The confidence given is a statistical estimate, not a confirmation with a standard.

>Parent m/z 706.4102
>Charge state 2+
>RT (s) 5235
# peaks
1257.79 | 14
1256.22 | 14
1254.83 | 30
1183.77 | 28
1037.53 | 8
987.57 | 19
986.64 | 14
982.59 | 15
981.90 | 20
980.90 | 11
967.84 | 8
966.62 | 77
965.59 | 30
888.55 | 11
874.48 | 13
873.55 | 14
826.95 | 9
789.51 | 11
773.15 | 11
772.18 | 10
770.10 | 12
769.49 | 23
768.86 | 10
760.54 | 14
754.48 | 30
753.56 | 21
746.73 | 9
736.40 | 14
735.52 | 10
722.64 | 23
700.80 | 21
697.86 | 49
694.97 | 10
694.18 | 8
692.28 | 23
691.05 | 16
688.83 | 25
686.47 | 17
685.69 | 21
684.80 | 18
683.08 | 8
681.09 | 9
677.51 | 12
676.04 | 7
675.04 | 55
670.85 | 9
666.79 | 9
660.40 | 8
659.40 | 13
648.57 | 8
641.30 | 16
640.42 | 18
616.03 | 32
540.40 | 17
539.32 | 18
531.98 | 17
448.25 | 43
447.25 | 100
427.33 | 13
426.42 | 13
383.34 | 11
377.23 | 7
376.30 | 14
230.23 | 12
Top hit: (+229.16)-PVITLPDGSQR (confidence 0.98)
PTMs: a TMT 6/10/11-plex tag on the N-terminus | Elemental formula: C59[13C]4H107N16[15N]O19 | Calculated monoisotopic mass: 1410.8034 Da | Cleavages seen: 5 of 10 | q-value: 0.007 | Observed mass: 1410.806 Da | Stretches of unproven order: P1-V2, P6-D7, G8-R11
Peak identities: 447.25 is y4; 965.59 is b7; 753.56 is b5; 640.42 is b4; 539.32 is b3; 873.55 is y8; 986.64 is y9; 426.42 is b2; 659.40 is y6; 735.52 is b5-H2O

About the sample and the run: Protease for the digest: trypsin. Instrument: Orbitrap Fusion Lumos, CID. The fragment scans are low resolution (about ±0.5 m/z).